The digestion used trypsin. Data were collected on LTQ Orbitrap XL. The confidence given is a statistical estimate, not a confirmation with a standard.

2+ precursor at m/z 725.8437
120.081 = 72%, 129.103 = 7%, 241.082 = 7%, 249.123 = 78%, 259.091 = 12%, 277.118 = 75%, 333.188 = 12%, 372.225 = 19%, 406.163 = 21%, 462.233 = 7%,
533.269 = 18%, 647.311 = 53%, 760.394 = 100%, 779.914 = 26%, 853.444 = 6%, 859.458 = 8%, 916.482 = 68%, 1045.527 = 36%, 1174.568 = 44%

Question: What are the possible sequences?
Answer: FEEEGVLNAETGR (near certain, 99%)

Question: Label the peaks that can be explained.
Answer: 333.19 (y3) | 462.23 (y4) | 533.27 (y5) | 647.31 (y6) | 760.39 (y7) | 859.46 (y8) | 916.48 (y9) | 1045.53 (y10) | 1174.57 (y11) | 277.12 (b2) | 406.16 (b3) | 249.12 (a2) | 241.08 (int EE-H2O) | 259.09 (int EE) | 120.08 (imm F)